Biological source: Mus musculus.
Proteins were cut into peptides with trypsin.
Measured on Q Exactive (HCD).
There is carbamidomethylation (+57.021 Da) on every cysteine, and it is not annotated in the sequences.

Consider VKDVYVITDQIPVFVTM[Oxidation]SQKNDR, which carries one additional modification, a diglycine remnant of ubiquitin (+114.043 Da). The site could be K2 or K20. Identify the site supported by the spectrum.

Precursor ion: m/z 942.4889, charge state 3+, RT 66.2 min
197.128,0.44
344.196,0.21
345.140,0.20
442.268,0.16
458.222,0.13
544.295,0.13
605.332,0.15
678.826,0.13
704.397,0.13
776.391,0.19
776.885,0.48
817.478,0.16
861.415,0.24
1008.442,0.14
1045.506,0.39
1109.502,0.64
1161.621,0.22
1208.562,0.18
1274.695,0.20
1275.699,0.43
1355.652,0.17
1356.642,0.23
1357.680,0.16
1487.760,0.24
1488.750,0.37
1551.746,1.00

The modification lies on K20, hence VKDVYVITDQIPVFVTM[Oxidation]SQK[GG]NDR. The assignment to K20 agrees with y6 at 861.415, y8 at 1109.502 and y12 at 1551.746, while the assignment to K2 does not.

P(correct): 0.99
Peak assignments: {"861.415": "y6", "1008.442": "y7", "1109.502": "y8", "1208.562": "y9", "1355.652": "y10", "1551.746": "y12", "776.391": "y12^2", "442.268": "b4", "605.332": "b5", "704.397": "b6", "817.478": "b7", "1161.621": "b10", "1274.695": "b11", "1045.506": "y8-CH4SO", "1487.760": "y12-CH4SO", "197.128": "int. PV", "344.196": "int. PVF", "345.140": "int. TDQ", "458.222": "int. ITDQ", "1488.750": "y12-CH4SO+i"}